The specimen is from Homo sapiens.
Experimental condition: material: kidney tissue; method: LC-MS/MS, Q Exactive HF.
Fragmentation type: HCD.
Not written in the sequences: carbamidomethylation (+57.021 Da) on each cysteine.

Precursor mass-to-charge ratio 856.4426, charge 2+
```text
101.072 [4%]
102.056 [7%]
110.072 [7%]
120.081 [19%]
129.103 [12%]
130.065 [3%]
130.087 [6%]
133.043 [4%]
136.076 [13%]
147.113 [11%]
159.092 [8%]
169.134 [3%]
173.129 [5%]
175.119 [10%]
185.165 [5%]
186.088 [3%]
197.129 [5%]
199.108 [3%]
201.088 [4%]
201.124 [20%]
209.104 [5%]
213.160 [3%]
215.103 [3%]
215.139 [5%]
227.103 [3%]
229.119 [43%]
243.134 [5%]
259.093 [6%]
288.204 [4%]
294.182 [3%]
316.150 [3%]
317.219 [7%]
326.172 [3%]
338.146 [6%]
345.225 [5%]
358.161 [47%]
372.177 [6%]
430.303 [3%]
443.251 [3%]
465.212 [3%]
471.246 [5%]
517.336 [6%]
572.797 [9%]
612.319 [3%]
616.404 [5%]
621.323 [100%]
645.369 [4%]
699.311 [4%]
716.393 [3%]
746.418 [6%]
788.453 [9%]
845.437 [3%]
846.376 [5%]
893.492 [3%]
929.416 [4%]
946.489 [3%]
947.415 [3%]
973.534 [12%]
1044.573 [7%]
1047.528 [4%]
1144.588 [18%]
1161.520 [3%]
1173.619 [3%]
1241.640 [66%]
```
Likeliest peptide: VEELPPTTELEEGLR (99%)
PTMs: none
Chemical formula: C74H122N18O28
Mass error: +1.8 ppm
Cleavages seen: 11 of 14
From protein: Ras GTPase-activating-like protein IQGAP2 (IQGAP2, Q13576)
Position in protein: 56-70
Measured neutral mass: 1710.871 Da
What each peak is: 102.056 Imm-E; 175.119 y1; 199.108 int PT; 201.124 a2; 215.139 int EL-CO; 229.119 b2; 243.134 int EL; 259.093 int EE; 288.204 y2; 345.225 y3; 358.161 b3; 372.177 int EEL; 443.251 a4; 471.246 b4; 572.797 y10^2; 612.319 y11-H2O^2; 621.323 y11^2; 716.393 y6; 845.437 y7; 946.489 y8; 1047.528 y9; 1144.588 y10; 1241.640 y11